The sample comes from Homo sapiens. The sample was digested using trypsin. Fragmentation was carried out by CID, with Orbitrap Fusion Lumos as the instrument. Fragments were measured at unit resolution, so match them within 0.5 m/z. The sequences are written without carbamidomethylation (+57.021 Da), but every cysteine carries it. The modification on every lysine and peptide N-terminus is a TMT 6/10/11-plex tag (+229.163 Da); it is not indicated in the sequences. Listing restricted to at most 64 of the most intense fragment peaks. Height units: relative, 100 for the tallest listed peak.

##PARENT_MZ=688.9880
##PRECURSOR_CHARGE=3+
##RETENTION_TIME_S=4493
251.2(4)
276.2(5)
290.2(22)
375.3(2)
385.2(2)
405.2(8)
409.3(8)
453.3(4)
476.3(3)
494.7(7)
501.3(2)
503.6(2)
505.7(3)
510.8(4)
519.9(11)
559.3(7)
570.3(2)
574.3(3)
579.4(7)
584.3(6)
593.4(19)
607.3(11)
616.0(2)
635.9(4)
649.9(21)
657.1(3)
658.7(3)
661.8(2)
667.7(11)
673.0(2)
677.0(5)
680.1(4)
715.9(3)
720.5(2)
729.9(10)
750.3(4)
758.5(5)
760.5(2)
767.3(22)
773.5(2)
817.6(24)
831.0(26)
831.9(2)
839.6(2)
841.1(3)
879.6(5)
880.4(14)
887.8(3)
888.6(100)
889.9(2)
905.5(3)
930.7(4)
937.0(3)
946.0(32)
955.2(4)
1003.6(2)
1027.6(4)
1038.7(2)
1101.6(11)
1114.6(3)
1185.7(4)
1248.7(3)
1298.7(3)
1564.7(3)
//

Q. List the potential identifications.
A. RDYLSSSFLCSDDDR
Posterior probability: 0.99
Runners-up: none

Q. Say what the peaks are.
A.
* 251.2 = b2^2
* 290.2 = y2
* 405.2 = y3
* 476.3 = b6^2
* 501.3 = b2
* 510.8 = b7-18^2
* 519.9 = b7^2
* 584.3 = b8-18^2
* 593.4 = b8^2
* 607.3 = y5
* 635.9 = y11-18^2
* 649.9 = b9^2
* 729.9 = b10^2
* 750.3 = y6-17
* 767.3 = y6
* 773.5 = b11^2
* 831.0 = b12^2
* 879.6 = b13-18^2
* 880.4 = y7
* 888.6 = b13^2
* 937.0 = b14-18^2
* 946.0 = b14^2
* 1027.6 = y8
* 1038.7 = b7
* 1114.6 = y9
* 1185.7 = b8
* 1298.7 = b9
* 1564.7 = y13

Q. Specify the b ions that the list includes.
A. b2, b6, b7, b8, b9, b10, b11, b12, b13 and b14.